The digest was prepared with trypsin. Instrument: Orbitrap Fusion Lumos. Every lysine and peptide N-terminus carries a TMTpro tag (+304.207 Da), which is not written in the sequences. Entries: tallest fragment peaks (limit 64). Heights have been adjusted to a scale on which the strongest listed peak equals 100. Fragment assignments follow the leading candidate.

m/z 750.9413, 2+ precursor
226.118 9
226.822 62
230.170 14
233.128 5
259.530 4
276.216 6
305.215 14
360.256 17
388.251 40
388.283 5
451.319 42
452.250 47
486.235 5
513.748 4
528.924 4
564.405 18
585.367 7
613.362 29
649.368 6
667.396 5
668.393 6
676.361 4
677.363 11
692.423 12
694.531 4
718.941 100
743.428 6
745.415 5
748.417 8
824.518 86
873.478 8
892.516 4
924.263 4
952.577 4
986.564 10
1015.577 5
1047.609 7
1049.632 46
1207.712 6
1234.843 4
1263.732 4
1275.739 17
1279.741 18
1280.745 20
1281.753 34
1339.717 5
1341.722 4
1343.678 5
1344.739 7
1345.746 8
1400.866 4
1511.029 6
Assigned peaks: 451.319: y1 | 564.405: y2 | 824.518: y4 | 952.577: y5 | 1049.632: y6 | 452.250: b1 | 677.363: b3 | 613.362: b3-CH4SO | 873.478: b5-CH4SO | 986.564: b6-CH4SO | 649.368: a3 | 718.941: precursor-CH4SO^2+ | 486.235: int. PQPY | 305.215: whole tag
Putative peptide: M[Oxidation]PQPYIK
How sure: 0.98
PTMs: oxidation on M1 | Monoisotopic mass: 1499.8667 Da | Share of listed intensity explained: 52% | Bonds covered: 5 of 6 | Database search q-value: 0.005 | Observed mass: 1499.868 Da | Order not shown by the fragments: P4-Y5